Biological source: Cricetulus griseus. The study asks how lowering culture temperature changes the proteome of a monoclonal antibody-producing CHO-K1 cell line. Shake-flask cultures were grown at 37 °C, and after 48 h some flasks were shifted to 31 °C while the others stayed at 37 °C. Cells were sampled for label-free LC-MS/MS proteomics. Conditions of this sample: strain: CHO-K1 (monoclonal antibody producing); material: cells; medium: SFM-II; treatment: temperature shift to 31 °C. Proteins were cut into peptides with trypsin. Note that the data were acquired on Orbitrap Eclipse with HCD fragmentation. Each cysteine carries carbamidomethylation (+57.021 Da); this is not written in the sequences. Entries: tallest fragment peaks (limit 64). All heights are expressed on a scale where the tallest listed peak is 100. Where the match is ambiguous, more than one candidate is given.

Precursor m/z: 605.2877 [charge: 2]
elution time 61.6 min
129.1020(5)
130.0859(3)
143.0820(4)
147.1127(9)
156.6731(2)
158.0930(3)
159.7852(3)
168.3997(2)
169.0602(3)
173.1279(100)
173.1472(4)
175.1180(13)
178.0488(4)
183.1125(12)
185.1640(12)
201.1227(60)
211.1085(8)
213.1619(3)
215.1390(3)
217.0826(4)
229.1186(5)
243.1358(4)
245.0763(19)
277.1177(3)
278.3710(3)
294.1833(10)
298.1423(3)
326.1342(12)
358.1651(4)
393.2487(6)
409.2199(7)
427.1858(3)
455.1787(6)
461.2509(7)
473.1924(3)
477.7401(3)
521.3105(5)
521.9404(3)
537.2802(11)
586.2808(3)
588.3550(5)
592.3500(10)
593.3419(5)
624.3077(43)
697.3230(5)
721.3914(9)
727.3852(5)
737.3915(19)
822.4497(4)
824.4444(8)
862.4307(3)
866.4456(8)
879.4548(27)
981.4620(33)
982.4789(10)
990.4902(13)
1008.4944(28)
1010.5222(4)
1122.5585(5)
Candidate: EVDELSQSFR
Certainty: almost certain
Modified residues: none | Molecular formula: C51H80N14O20 | Precursor mass error: -5.4 ppm | Matched intensity: 38% | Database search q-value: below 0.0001 | Species: Cricetulus griseus | Observed mass: 1208.561 Da
Labelled peaks: y1-NH3+ 158.09, y1+ 175.12, a2+ 201.12, b2-H2O+ 211.11, b2+ 229.12, b3-H2O+ 326.13, y3+ 409.22, b4-H2O+ 455.18, b4+ 473.19, y4+ 537.28, b5+ 586.28, y5+ 624.31, y6+ 737.39, y7+ 866.45, y8+ 981.46
Probably co-isolated: SLEGTEAQVFK (2+), giving y1+ 147.11, y2+ 294.18, y3+ 393.25, y4+ 521.31, y5+ 592.35, y6+ 721.39, y8+ 879.45, y9+ 1008.49